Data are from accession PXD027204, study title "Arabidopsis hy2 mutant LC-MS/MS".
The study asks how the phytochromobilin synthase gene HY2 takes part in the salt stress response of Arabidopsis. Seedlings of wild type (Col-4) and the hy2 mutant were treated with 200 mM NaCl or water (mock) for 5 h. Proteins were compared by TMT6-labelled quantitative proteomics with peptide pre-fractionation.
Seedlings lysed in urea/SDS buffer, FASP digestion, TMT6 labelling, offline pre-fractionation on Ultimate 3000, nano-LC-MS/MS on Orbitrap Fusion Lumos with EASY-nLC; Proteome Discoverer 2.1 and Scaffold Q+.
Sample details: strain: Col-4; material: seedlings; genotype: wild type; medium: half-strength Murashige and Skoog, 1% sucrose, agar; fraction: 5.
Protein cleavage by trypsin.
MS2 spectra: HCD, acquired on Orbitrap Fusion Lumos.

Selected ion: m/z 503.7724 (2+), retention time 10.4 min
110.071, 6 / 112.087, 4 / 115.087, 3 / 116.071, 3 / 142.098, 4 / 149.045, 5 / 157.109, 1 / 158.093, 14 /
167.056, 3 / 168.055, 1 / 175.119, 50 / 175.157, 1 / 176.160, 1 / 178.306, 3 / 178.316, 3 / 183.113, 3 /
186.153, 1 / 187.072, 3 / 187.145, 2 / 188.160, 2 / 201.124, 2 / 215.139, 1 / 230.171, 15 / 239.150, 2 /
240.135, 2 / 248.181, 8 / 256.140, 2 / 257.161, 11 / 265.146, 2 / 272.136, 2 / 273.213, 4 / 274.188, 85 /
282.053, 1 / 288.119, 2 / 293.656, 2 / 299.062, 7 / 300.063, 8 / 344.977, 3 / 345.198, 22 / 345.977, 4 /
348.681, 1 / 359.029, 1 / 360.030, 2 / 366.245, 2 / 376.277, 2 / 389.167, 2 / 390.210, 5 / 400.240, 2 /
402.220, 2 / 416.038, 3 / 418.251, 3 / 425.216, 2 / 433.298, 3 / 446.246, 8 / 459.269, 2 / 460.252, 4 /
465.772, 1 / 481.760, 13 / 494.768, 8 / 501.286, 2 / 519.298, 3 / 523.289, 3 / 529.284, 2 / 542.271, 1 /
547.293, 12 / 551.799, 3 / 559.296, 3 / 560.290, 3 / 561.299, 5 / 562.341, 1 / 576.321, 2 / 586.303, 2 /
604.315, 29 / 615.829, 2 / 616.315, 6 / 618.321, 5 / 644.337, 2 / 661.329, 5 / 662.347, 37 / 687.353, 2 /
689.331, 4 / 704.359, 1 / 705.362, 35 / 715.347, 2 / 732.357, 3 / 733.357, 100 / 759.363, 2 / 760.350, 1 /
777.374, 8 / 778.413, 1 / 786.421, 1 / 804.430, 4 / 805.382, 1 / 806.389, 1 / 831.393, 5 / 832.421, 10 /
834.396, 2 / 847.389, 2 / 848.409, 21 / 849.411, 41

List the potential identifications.
[TMT6plex]-DTTGEVR
Confidence: almost certain

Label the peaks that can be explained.
733.357 -> b5+ | 274.188 -> y2+ | 175.119 -> y1+ | 662.347 -> y6+ | 705.362 -> a5+ | 604.315 -> b4+ | 345.198 -> b1+ | 230.171 -> whole tag | 158.093 -> y1-NH3+ | 547.293 -> b3+ | 257.161 -> y2-NH3+ | 832.421 -> b6+ | 446.246 -> b2+ | 494.768 -> parent-H2O++ | 561.299 -> y5+ | 112.087 -> R-NH3 immonium | 804.430 -> a6+ | 460.252 -> y4+ | 519.298 -> a3+ | 418.251 -> a2+ | 187.072 -> GE internal | 715.347 -> b5-H2O+ | 586.303 -> b4-H2O+ | 529.284 -> b3-H2O+ | 576.321 -> a4+ | 644.337 -> y6-H2O+ | 389.167 -> TTGE internal | 288.119 -> TGE internal | 157.109 -> y1-H2O+
Apparently also in the isolation window: [TMT6plex]-DGVDASGR/2 at m/z 503.26, with 390.210 -> y4+ | 402.220 -> b2+ | 501.286 -> b3+ | 616.315 -> b4+ | 661.329 -> y7+ | 687.353 -> b5+